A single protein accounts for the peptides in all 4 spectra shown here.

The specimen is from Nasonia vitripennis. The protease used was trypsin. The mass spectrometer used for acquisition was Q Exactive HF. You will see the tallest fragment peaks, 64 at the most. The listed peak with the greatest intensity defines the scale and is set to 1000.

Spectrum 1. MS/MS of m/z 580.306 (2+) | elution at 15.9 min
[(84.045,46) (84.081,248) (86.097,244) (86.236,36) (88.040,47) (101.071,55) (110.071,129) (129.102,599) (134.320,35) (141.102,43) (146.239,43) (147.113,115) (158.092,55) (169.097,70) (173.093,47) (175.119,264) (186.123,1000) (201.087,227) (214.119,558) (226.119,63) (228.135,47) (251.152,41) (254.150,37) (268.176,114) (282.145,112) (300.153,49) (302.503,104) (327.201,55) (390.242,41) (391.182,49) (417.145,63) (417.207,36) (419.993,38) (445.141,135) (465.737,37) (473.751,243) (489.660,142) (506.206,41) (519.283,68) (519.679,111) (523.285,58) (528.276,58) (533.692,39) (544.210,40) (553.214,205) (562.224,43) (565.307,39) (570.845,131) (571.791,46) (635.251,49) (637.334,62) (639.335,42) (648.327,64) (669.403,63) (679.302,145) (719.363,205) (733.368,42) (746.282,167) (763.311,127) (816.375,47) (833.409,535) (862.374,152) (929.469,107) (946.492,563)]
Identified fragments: E-H2O immonium = 84.045, K-NH3 immonium = 84.081, L/I immonium = 86.097, y1-NH3 = 158.092, y1 = 175.119, a2 = 186.123, b2 = 214.119, LN internal = 228.135, b3 = 327.201, y3 = 390.242, y7++ = 417.207, y8++ = 473.751, y4 = 519.283, y9++ = 523.285, prec-NH3++ = 571.791, y5 = 648.327, y6 = 719.363, y7-NH3 = 816.375, y7 = 833.409, y8-NH3 = 929.469, y8 = 946.492
Suggested sequence: NVLNAEEKSR - 0.99
Further peaks fit a co-eluting peptide: EAVVQEDKDE (2+, m/z 581.27): b2 = 201.087, b3 = 300.153, y3 = 391.182, y4 = 506.206, y5 = 635.251, y6 = 763.311, y7 = 862.374

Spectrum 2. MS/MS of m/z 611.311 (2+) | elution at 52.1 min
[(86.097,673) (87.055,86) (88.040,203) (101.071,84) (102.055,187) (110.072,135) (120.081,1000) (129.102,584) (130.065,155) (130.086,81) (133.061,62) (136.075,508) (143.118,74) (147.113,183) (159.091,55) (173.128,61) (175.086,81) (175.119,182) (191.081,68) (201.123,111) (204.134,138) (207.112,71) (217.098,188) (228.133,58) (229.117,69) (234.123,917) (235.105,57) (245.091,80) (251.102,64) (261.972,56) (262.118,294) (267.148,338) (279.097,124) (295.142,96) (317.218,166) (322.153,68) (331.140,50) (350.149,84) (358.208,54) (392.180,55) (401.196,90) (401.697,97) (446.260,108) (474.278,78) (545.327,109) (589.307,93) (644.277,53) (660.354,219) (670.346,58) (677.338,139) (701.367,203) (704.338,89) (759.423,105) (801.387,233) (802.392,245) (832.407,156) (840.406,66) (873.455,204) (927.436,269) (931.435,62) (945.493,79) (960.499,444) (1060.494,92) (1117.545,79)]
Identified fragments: L/I immonium = 86.097, a1 = 87.055, D immonium = 88.040, E immonium = 102.055, F immonium = 120.081, y1-H2O = 129.102, y1-NH3 = 130.086, y1 = 147.113, VE-CO internal = 201.123, y2 = 204.134, VE internal = 229.117, a2 = 234.123, b2-NH3 = 245.091, b2 = 262.118, y3 = 317.218, b3-H2O = 331.140, y4 = 446.260, y5 = 545.327, y6 = 660.354, y7 = 759.423, y9 = 960.499
Suggested sequence: NFSNVDVELGK - 0.99
Further peaks fit a co-eluting peptide: IKNGEQVEEPDDWLR (3+, m/z 609.96): y1 = 175.119, y3 = 474.278, y4 = 589.307, b6 = 670.346, y5 = 704.338, y6 = 801.387

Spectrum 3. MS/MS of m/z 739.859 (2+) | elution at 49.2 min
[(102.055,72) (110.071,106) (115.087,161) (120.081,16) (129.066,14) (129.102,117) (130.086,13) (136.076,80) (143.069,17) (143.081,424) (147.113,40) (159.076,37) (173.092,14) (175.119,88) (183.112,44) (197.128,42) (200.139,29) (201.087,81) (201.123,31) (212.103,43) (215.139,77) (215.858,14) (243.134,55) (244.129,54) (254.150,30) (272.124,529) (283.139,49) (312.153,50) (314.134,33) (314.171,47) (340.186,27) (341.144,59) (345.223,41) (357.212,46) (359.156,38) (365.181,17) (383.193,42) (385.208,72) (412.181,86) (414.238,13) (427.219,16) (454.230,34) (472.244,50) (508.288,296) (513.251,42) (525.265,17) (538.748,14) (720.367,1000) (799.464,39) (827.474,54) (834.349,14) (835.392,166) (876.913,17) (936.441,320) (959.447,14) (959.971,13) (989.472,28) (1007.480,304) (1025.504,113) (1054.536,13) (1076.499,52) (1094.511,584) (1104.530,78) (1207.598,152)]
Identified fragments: E immonium = 102.055, a2 = 115.087, Y immonium = 136.076, b2 = 143.081, SA internal = 159.076, AT internal = 173.092, y1 = 175.119, LS-H2O internal = 183.112, AE internal = 201.087, LS internal = 201.123, EL-CO internal = 215.139, EL internal = 243.134, a3 = 244.129, b3 = 272.124, TDP internal = 314.134, AEL internal = 314.171, y3 = 345.223, a4 = 357.212, b4 = 385.208, b5-H2O = 454.230, b5 = 472.244, y4 = 508.288, b6-H2O = 525.265, y10-H2O++ = 538.748, y6 = 720.367, y7 = 835.392, y8 = 936.441, y9-H2O = 989.472, y9 = 1007.480, y10-H2O = 1076.499, y10 = 1094.511, y11 = 1207.598
Suggested sequence: AAELSATDPDYGIR - 0.99

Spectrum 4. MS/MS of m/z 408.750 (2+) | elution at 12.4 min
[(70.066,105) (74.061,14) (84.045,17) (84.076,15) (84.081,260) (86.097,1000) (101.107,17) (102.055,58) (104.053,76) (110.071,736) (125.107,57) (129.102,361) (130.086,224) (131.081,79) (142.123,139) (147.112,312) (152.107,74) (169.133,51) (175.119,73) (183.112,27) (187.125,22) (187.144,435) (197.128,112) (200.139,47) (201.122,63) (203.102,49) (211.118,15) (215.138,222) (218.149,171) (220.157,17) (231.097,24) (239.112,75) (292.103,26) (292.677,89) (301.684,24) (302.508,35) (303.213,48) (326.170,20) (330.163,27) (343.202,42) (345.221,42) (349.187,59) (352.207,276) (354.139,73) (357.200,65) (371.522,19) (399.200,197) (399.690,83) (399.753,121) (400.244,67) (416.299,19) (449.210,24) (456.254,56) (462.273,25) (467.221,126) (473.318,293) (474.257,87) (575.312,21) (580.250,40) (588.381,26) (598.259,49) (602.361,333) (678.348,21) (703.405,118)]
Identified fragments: T immonium = 74.061, E-H2O immonium = 84.045, K-NH3 immonium = 84.081, L/I immonium = 86.097, K immonium = 101.107, E immonium = 102.055, y1-H2O = 129.102, y1-NH3 = 130.086, y1 = 147.112, a2 = 187.144, b2-H2O = 197.128, TE-CO internal = 203.102, b2 = 215.138, TE internal = 231.097, y5-H2O++ = 292.677, y5++ = 301.684, y2 = 303.213, b3-H2O = 326.170, y6-H2O++ = 343.202, y6++ = 352.207, y3 = 416.299, EGLR internal = 456.254, y4 = 473.318, y5 = 602.361, y6 = 703.405
Suggested sequence: LTEGLRK - 0.99

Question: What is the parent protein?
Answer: Catalase (A0A7M7QCG1).

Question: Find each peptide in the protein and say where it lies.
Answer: AAELSATDPDYGIR (352-365), NVLNAEEKSR (551-560), NFSNVDVELGK (583-593), LTEGLRK (595-601).

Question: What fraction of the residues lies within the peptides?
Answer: 42/615 residues (7%).